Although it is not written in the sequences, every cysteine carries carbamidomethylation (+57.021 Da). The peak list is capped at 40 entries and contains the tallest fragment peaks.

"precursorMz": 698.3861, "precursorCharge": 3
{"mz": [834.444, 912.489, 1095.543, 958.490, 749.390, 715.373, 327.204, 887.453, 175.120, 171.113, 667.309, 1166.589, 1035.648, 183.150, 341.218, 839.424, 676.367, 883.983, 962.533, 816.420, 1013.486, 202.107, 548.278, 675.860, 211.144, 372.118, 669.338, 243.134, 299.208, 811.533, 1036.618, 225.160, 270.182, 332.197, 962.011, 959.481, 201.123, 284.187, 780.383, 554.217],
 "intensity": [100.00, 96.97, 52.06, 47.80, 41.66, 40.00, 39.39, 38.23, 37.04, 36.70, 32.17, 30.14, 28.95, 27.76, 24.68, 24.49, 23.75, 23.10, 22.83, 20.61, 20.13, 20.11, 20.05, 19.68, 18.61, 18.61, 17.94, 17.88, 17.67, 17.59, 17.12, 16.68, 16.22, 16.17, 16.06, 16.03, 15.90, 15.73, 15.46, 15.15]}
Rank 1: GLVGVGLFALAHAAFSAAQHR
Chance of being right: 0.99
Other contenders: -
Formula: C96H149N29O24; Explained intensity: 63%; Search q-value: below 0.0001; Source protein: ER membrane protein complex subunit 5 (Mmgt1, Q8K273); Residues: 8-28; Organism: Mus musculus; Precursor neutral mass: 2092.136 Da
Peak assignments: 171.113 b_2, 175.120 y_1, 270.182 b_3, 299.208 a_4, 327.204 b_4, 332.197 internal-LFA, 548.278 y_10^2, 669.338 y_6, 675.860 y_13^2, 676.367 y_13^2 M+1, 749.390 y_14^2, 816.420 y_7, 834.444 y_16^2, 883.983 y_17^2, 887.453 y_8, 912.489 y_18^2, 958.490 y_9, 962.011 y_19^2, 1095.543 y_10, 1166.589 y_11

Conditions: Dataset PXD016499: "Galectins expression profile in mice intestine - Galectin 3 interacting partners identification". The sample originates from Mus musculus. Recorded for this sample: strain: C57BL/6; material: jejunum enterocytes. The proteins underwent trypsin digestion. The fragments were produced by HCD.